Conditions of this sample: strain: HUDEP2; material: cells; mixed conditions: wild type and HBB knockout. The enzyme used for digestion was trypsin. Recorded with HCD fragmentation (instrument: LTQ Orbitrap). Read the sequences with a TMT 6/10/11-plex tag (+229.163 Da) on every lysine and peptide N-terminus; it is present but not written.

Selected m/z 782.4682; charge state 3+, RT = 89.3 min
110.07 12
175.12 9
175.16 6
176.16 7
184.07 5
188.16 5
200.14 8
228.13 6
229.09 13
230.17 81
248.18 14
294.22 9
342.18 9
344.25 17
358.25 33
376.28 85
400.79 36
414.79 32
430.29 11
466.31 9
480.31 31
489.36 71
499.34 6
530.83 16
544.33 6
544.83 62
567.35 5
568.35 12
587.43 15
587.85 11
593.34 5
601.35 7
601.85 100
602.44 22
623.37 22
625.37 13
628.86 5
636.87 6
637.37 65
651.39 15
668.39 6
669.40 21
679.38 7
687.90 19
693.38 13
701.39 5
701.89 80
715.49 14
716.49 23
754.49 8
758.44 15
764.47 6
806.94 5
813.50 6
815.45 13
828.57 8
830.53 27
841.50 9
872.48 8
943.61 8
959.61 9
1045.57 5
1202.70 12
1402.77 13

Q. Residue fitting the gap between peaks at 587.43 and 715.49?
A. Here the gap is 128.06, a match for glutamine (Q) with its residue mass of 128.06.

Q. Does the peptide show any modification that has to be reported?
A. No modifications to list.

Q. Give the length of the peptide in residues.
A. Peptide length = 14 residues.

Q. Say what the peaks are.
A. 376.28 (y1), 489.36 (y2), 602.44 (y3), 716.49 (y4), 830.53 (y5), 943.61 (y6), 587.43 (b1), 294.22 (b1 2+), 715.49 (b2), 358.25 (b2 2+), 828.57 (b3), 414.79 (b3 2+), 959.61 (b4), 480.31 (b4 2+), 544.83 (b5 2+), 1202.70 (b6), 601.85 (b6 2+), 637.37 (b7 2+), 1402.77 (b8), 701.89 (b8 2+), 758.44 (b9 2+), 815.45 (b10 2+), 872.48 (b11 2+), 813.50 (y5-NH3), 593.34 (b6-NH3 2+), 628.86 (b7-NH3 2+), 693.38 (b8-NH3 2+), 806.94 (b10-NH3 2+), 200.14 (internal IN-CO), 228.13 (internal IN), 229.09 (internal NN), 342.18 (internal INN), 230.17 (cleaved tag)

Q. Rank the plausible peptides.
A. KQIMENAEINNIIK
Estimated probability: 99%
Lower-ranked matches: none in contention

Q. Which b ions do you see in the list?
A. b1, b2, b3, b4, b5, b6, b7, b8, b9, b10 and b11.

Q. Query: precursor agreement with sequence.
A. Referenced to the computed m/z of 782.4658, the error is +3.0 ppm.